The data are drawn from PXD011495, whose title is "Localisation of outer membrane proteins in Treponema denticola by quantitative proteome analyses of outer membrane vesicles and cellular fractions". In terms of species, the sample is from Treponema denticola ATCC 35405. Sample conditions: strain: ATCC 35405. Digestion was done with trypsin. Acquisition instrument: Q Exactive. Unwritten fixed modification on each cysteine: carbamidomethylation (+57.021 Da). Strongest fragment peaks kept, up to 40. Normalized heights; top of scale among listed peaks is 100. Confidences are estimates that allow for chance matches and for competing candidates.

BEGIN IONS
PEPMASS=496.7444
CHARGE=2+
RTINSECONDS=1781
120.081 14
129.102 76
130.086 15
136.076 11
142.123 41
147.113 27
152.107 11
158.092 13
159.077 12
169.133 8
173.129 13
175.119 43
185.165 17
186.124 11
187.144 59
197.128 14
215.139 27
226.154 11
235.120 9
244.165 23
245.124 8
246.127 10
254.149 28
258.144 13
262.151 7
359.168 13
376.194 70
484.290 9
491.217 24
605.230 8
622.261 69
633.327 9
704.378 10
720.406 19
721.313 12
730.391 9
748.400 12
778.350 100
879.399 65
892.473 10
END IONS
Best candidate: ITGVMDNSR 99%
PTMs: none | Molecular formula: C39H69N13O15S | Explained intensity: 62% | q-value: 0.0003 | From protein: Transcription elongation factor GreA (greA, Q73J81) | Residues the ladder does not order: G3-V4
Peaks accounted for:
778.350 y7
376.194 y3
622.261 y5
879.399 y8
187.144 a2
175.119 y1
254.149 b3-H2O
215.139 b2
491.217 y4
244.165 a3
197.128 b2-H2O
258.144 internal TGV
359.168 y3-NH3
158.092 y1-NH3
159.077 internal TG
605.230 y5-NH3
245.124 y2-NH3
262.151 y2